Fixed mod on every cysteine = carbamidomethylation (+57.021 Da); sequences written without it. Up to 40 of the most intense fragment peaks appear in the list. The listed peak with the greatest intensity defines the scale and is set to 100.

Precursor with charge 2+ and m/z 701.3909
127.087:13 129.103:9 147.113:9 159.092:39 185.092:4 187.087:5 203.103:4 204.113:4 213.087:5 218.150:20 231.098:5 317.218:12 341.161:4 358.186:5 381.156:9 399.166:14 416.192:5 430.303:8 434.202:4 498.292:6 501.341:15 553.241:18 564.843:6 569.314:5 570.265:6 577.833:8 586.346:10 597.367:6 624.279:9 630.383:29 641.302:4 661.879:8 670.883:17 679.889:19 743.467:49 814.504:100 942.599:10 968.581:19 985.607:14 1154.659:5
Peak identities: 147.113 y1 +K, 218.150 y2 +A, 317.218 y3 +V, 430.303 y4 +L, 501.341 y5 +A, 630.383 y6 +E, 743.467 y7 +L, 814.504 y8 +A, 985.607 y9 +K[+43.0058], 586.346 y10++ +W, 231.098 b2 +ET, 129.103 y1-H2O, 968.581 y9-NH3, 1154.659 y10-NH3, 577.833 y10-NH3++, 213.087 b2-H2O, 399.166 b3-H2O, 570.265 b4-H2O, 641.302 b5-H2O, 203.103 a2, 358.186 internal WK[+43.0058], 159.092 imm(W)
Top candidate: ETWK[+43.0058]ALEALVAK
Match probability: 0.90
Modified residues: carbamylation on K4
Elemental formula: C64H104N16O19
Theoretical neutral mass: 1400.7664 Da
Error: +0.6 ppm
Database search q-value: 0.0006
Protein: Aldo-keto reductase family 1 member A1 (AKR1A1, P14550)
Location: 142-153

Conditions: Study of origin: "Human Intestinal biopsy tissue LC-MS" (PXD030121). Organism(s): Homo sapiens. Conditions of this sample: material: colon biopsy tissue; clinical group: severe ulcerative colitis; treatment: none (no infliximab history). Protease: trypsin. Mass spectrometer: Orbitrap Exploris 480. Fragmentation method: HCD.